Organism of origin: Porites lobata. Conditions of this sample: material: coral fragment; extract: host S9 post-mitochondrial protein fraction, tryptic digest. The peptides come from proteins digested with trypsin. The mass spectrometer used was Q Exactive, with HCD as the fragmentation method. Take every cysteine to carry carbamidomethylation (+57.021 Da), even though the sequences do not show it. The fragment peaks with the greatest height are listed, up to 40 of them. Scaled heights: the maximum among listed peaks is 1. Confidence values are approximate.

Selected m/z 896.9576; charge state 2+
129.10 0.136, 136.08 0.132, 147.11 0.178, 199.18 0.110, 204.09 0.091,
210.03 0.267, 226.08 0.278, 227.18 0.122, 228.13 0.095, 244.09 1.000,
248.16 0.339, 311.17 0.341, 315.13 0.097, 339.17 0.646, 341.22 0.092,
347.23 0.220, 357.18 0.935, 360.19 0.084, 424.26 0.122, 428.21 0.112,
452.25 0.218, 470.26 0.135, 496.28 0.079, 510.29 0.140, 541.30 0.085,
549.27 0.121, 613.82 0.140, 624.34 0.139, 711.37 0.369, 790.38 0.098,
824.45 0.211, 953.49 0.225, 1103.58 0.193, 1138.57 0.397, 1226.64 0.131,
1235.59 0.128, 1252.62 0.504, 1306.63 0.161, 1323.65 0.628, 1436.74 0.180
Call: ENLLANGQELSNYVTK
Confidence: almost certain
Modified residues: none; Theoretical neutral mass: 1791.9003 Da; Precursor error: +0.2 ppm; Cleavages seen: 13 of 15; Taxon: Porites lobata; Measured neutral mass: 1791.901 Da
Identified fragments:
129.10 0.136 "y1-H2O", 136.08 0.132 "Imm-Y", 147.11 0.178 "y1", 199.18 0.110 "int LL-CO", 204.09 0.091 "unassigned",
210.03 0.267 "unassigned", 226.08 0.278 "b2-H2O", 227.18 0.122 "int LL", 228.13 0.095 "int NL", 244.09 1.000 "b2",
248.16 0.339 "y2", 311.17 0.341 "unassigned", 315.13 0.097 "int GQE", 339.17 0.646 "b3-H2O", 341.22 0.092 "int NLL",
347.23 0.220 "y3", 357.18 0.935 "b3", 360.19 0.084 "unassigned", 424.26 0.122 "unassigned", 428.21 0.112 "int GQEL",
452.25 0.218 "b4-H2O", 470.26 0.135 "b4", 496.28 0.079 "unassigned", 510.29 0.140 "y4", 541.30 0.085 "b5",
549.27 0.121 "unassigned", 613.82 0.140 "unassigned", 624.34 0.139 "y5", 711.37 0.369 "y6", 790.38 0.098 "unassigned",
824.45 0.211 "y7", 953.49 0.225 "y8", 1103.58 0.193 "unassigned", 1138.57 0.397 "y10", 1226.64 0.131 "unassigned",
1235.59 0.128 "y11-NH3", 1252.62 0.504 "y11", 1306.63 0.161 "y12-NH3", 1323.65 0.628 "y12", 1436.74 0.180 "y13"